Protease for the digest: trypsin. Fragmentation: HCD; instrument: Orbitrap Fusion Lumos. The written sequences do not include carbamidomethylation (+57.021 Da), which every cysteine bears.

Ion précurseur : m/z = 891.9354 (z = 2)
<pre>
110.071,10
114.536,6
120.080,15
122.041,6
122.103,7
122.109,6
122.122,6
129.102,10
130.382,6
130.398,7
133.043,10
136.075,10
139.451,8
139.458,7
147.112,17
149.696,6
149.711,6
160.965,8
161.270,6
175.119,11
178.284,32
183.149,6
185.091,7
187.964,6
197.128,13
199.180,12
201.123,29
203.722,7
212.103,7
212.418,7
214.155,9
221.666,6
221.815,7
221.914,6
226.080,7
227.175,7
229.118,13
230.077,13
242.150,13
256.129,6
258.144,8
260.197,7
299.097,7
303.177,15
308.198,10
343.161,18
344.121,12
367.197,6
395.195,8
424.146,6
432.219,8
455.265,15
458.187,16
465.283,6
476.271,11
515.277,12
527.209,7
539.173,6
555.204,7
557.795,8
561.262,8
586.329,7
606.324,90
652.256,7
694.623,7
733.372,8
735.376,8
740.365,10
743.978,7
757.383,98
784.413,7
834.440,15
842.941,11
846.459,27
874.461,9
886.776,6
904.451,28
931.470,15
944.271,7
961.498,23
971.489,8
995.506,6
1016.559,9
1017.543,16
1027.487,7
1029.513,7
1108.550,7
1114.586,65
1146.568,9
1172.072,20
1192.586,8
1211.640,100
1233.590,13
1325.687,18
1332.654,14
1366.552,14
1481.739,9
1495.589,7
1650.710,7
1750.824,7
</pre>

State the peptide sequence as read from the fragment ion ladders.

Since the precursor at m/z 891.9354 has charge 2+, its neutral mass is 1781.856 Da.

Starting from water plus a proton (19.018), the y series reads from the C-terminus:
y1 175.119: +156.101 = R
y2 303.177: +128.058 = Q
y3 432.219: +129.042 = E
y4 561.262: +129.043 = E
y6 757.383: +196.121 = maybe P + V; order not shown
y7 904.451: +147.068 = F
y8 1017.543: +113.092 = L/I
y9 1114.586: +97.043 = P
y10 1211.640: +97.054 = P
y11 1325.687: +114.047 = N
Interval from the last y ion to the full peptide (MH+): 457.18 = a gap, not read here

From the N-terminus, the b series, with one proton (1.007) as its origin:
b2 229.118: +228.111 = maybe D + L/I, or E + V, or M + P; order not shown
b3 343.161: +114.043 = N
b4 458.187: +115.026 = D

Together the steps give [gap 228.111]NDNPPLF[gap 196.121]EEQR, with each open stretch written as its mass. Read L as L or I.

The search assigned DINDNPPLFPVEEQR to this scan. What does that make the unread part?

- DI: calculated 228.111, observed 228.111
- PV: calculated 196.121, observed 196.121
Its calculated mass is 1781.858 Da, and the precursor gives 1781.856.

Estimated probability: 0.99
Peak annotations:
1211.640 y10
757.383 y6
606.324 y10++
1114.586 y9
201.123 a2
904.451 y7
343.161 b3
1325.687 y11
1017.543 y8
458.187 b4
120.080 immonium F
303.177 y2
455.265 int PPLF
230.077 int ND
229.118 b2
197.128 int PV
344.121 int NDN
175.119 y1
308.198 int PPL
557.795 y9++
561.262 y4
432.219 y3
212.103 int NP
652.256 b6-NH3
555.204 b5-NH3